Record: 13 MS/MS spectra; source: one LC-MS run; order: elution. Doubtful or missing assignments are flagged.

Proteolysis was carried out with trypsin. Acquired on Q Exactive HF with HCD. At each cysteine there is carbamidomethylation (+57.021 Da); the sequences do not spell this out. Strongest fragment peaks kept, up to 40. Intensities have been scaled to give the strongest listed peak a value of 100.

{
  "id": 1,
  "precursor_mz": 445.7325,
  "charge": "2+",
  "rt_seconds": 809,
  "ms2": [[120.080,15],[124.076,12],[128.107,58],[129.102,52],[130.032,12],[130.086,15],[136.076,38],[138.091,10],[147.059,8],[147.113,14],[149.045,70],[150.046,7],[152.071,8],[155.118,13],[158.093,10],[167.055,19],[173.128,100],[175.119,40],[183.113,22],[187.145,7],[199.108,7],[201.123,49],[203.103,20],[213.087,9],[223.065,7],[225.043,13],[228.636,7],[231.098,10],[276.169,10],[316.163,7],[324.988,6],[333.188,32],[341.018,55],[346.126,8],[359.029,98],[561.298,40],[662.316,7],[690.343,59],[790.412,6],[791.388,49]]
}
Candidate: VTEDIGTR
Est. probability: 95%
Alternatives: -
Formula: C36H63N11O15
Peak labels: {"y(1)-NH3": 158.093, "a(2)": 173.128, "y(1)": 175.119, "b(2)-H2O": 183.113, "b(2)": 201.123, "int(TE-CO)": 203.103, "int(TE-H2O)": 213.087, "int(TE)": 231.098, "y(2)": 276.169, "y(3)-NH3": 316.163, "y(3)": 333.188, "int(TED)": 346.126, "y(5)": 561.298, "y(6)": 690.343, "y(7)": 791.388}

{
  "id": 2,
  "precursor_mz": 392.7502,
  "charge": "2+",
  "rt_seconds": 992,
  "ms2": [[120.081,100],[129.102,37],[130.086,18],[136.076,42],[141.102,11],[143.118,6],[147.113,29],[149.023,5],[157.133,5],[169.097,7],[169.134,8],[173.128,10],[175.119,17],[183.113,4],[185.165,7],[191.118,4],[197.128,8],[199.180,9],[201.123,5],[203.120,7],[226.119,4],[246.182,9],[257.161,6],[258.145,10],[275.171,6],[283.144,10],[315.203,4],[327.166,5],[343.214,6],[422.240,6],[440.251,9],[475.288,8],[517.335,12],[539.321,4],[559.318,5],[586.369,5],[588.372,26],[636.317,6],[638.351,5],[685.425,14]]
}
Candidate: VPAGTLVK
Est. probability: 85%
Alternatives: -
Formula: C36H65N9O10
Peak labels: {"y(1)-H2O": 129.102, "y(1)-NH3": 130.086, "y(1)": 147.113, "a(2)": 169.134, "b(2)": 197.128, "int(PAG)": 226.119, "y(2)": 246.182, "int(PAGT)": 327.166, "y(7)(2+)": 343.214, "int(PAGTL)": 440.251, "y(5)": 517.335, "b(6)": 539.321, "y(6)": 588.372, "y(7)": 685.425}

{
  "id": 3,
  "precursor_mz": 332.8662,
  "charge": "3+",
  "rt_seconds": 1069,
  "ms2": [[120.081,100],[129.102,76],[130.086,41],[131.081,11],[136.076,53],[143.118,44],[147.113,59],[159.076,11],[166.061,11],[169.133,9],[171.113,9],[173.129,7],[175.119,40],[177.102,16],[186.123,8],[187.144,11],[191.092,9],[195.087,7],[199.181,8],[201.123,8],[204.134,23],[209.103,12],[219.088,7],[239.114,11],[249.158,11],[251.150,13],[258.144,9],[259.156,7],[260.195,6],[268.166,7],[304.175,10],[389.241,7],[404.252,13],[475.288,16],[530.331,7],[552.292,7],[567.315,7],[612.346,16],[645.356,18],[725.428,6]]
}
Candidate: HILQTSIGK
Est. probability: 80%
Alternatives: -
Peak labels: {"y(1)-H2O": 129.102, "y(1)-NH3": 130.086, "y(1)": 147.113, "y(2)-H2O": 186.123, "y(2)": 204.134, "b(2)": 251.150, "y(4)": 404.252}

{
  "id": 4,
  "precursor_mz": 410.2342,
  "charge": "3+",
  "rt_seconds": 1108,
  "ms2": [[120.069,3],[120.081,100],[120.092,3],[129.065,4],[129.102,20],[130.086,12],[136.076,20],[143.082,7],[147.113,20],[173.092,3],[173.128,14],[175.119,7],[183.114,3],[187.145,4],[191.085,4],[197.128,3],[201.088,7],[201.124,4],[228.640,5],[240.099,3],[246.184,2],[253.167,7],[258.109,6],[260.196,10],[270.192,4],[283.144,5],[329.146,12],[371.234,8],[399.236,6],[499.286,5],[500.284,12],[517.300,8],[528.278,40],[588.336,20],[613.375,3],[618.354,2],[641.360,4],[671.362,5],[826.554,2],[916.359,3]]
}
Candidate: LREEIAEQIK
Est. probability: 98%
Alternatives: -
Formula: C53H93N15O18
Peak labels: {"y(1)-H2O": 129.102, "y(1)-NH3": 130.086, "y(1)": 147.113, "b(2)-NH3": 253.167, "y(2)": 260.196, "b(2)": 270.192, "int(AEQ)": 329.146, "b(3)": 399.236, "y(4)-H2O": 499.286, "a(4)": 500.284, "y(4)": 517.300, "b(4)": 528.278, "y(5)": 588.336, "b(5)": 641.360}

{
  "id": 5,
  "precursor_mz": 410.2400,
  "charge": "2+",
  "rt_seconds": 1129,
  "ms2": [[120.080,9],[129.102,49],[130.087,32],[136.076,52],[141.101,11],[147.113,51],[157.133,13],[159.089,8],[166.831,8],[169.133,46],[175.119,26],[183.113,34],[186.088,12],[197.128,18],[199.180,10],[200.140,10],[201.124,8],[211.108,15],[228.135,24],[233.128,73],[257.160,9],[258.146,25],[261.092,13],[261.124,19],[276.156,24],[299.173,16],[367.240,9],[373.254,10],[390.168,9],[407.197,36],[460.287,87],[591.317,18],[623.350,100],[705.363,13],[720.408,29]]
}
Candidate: VPYSVVR
Est. probability: 90%
Alternatives: -
Formula: C38H62N10O10; Source protein: Complement C5 (C5, A0A8V1AM71)
Peak labels: {"immonium Y": 136.076, "a(2)": 169.133, "y(1)": 175.119, "b(2)": 197.128, "int(PY-CO)": 233.128, "y(2)-NH3": 257.160, "int(PY)": 261.124, "y(3)": 373.254, "y(4)": 460.287, "y(5)": 623.350, "y(6)": 720.408}

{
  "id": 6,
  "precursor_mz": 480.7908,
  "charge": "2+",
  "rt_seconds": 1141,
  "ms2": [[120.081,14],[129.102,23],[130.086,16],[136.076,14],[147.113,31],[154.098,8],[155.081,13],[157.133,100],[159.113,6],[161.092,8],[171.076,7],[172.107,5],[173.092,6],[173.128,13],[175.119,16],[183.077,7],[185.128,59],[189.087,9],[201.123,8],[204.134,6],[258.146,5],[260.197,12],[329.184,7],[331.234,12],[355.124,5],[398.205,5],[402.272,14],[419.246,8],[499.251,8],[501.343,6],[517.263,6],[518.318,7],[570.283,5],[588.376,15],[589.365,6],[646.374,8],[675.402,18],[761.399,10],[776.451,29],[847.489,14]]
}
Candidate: LATSSVAAIK
Est. probability: 99%
Alternatives: -
Formula: C42H77N11O14
Peak labels: {"y(1)-H2O": 129.102, "y(1)-NH3": 130.086, "y(1)": 147.113, "int(AT-H2O)": 155.081, "a(2)": 157.133, "int(TS-CO)": 161.092, "int(TS-H2O)": 171.076, "int(AT)": 173.092, "b(2)": 185.128, "int(TS)": 189.087, "int(SVA)": 258.146, "y(2)": 260.197, "int(SVAA)": 329.184, "y(3)": 331.234, "y(4)": 402.272, "y(5)": 501.343, "y(6)": 588.376, "y(7)": 675.402, "y(8)": 776.451, "y(9)": 847.489}

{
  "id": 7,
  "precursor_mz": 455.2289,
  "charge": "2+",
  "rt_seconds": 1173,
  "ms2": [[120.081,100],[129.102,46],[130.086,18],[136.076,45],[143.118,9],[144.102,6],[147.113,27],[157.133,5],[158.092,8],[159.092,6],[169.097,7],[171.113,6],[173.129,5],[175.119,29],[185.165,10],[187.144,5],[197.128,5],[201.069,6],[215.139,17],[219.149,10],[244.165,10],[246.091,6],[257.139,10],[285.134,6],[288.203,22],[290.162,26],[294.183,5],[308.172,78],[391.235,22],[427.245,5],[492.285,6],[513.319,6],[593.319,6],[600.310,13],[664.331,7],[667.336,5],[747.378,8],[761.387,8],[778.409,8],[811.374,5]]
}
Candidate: MNATTPFK
Est. probability: 98%
Alternatives: -
Formula: C40H64N10O12S
Peak labels: {"immonium F": 120.081, "y(1)-H2O": 129.102, "y(1)-NH3": 130.086, "y(1)": 147.113, "b(2)": 246.091, "y(2)": 294.183, "y(3)": 391.235, "y(4)": 492.285, "y(7)-NH3": 761.387, "y(7)": 778.409}

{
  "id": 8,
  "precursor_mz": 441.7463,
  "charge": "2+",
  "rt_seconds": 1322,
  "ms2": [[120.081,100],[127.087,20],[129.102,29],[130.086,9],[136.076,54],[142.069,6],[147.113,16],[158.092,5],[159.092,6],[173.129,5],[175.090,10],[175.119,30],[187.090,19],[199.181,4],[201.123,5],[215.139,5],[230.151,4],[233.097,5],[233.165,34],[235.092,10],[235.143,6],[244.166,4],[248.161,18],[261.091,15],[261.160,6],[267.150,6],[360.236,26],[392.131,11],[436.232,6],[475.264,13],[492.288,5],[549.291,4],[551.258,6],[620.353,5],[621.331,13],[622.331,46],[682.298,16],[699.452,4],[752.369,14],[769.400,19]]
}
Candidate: LFFDGKR
Est. probability: 90%
Alternatives: -
Formula: C42H63N11O10
Peak labels: {"immonium F": 120.081, "y(1)-NH3": 158.092, "y(1)": 175.119, "a(2)": 233.165, "b(2)": 261.160, "y(3)": 360.236, "y(4)": 475.264, "y(5)": 622.331, "y(6)-NH3": 752.369, "y(6)": 769.400}

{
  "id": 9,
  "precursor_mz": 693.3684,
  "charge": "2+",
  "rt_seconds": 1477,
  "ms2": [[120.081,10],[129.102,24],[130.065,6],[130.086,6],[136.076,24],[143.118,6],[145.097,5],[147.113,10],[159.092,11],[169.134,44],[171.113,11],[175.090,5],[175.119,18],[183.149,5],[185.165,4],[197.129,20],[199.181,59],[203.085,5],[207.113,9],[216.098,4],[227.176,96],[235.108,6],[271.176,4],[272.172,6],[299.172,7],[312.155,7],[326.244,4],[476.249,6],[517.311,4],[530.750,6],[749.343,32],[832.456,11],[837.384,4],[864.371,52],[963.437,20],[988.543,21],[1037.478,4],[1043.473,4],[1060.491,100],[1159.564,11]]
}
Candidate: ILVPVDGSETAER
Est. probability: 98%
Alternatives: -
Formula: C59H100N16O22
Peak labels: {"int(VP-CO)": 169.134, "y(1)": 175.119, "int(VP)": 197.129, "a(2)": 199.181, "b(2)": 227.176, "int(PVD)": 312.155, "b(3)": 326.244, "y(4)": 476.249, "y(10)(2+)": 530.750, "y(7)": 749.343, "y(8)": 864.371, "y(9)": 963.437, "y(10)-NH3": 1043.473, "y(10)": 1060.491, "y(11)": 1159.564}

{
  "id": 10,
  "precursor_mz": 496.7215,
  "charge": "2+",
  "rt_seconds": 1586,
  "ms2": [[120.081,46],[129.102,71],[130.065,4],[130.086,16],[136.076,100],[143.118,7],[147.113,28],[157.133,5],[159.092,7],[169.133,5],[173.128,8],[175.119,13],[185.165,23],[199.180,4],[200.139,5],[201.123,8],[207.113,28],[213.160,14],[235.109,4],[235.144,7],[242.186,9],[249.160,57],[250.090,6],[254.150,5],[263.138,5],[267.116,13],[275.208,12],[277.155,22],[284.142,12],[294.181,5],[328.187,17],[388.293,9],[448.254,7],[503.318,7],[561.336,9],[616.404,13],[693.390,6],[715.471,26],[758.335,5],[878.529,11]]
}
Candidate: SFGYEDFK
Est. probability: 45%
Alternatives: -
Peak labels: {"immonium F": 120.081, "y(1)-H2O": 129.102, "y(1)-NH3": 130.086, "immonium Y": 136.076, "y(1)": 147.113, "a(2)": 207.113, "b(2)": 235.109, "y(2)-NH3": 277.155, "y(2)": 294.181, "y(6)": 758.335}

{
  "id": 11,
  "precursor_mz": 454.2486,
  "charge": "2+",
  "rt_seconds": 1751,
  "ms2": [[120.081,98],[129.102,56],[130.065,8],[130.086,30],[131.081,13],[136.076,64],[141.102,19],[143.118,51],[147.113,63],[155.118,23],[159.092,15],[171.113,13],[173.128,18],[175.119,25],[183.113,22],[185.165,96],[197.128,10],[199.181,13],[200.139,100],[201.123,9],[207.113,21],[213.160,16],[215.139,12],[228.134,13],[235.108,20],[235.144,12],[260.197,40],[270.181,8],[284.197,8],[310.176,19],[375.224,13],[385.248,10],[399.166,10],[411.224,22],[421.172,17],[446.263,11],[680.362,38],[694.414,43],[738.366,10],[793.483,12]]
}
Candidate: NISFADLK
Est. probability: 90%
Alternatives: -
Formula: C41H66N10O13
Peak labels: {"immonium F": 120.081, "y(1)-H2O": 129.102, "y(1)-NH3": 130.086, "y(1)": 147.113, "a(2)": 200.139, "b(2)": 228.134, "y(2)": 260.197, "y(3)": 375.224, "int(SFAD)": 421.172, "y(4)": 446.263, "y(6)": 680.362}

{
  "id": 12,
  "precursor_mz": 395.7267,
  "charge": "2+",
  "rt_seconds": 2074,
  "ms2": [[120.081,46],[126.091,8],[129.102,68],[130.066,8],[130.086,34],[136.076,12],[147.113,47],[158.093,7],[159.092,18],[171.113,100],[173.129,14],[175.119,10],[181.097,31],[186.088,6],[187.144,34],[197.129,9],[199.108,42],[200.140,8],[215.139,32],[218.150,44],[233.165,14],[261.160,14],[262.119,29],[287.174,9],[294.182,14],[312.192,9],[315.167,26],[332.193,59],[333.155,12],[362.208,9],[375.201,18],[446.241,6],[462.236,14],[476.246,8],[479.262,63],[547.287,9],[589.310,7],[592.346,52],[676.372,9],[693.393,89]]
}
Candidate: ITFPNAK
Est. probability: 55%
Alternatives: -
Peak labels: {"immonium F": 120.081, "y(1)-H2O": 129.102, "y(1)-NH3": 130.086, "y(1)": 147.113, "a(2)": 187.144, "b(2)-H2O": 197.129, "y(2)-H2O": 200.140, "b(2)": 215.139, "y(2)": 218.150, "y(3)-NH3": 315.167, "y(3)": 332.193, "b(3)": 362.208}

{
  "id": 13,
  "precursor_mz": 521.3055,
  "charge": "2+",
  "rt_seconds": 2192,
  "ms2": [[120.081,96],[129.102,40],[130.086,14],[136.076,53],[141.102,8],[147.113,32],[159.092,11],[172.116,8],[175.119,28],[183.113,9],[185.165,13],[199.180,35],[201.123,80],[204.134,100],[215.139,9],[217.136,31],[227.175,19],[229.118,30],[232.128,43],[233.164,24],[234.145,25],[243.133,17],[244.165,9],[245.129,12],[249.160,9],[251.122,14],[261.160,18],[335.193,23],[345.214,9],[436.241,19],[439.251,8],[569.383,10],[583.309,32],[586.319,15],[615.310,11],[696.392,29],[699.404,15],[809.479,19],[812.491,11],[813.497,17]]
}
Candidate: EVPFLLAPR
Est. probability: 25%
Alternatives: IGTKAPQAAGK, probability 10%
Another sequence also explains some of the peaks.
Peak labels, taking the likeliest candidate: {"immonium F": 120.081, "y(1)": 175.119, "a(2)": 201.123, "b(2)": 229.118, "y(5)": 569.383, "b(5)": 586.319, "b(6)": 699.404, "y(7)": 813.497}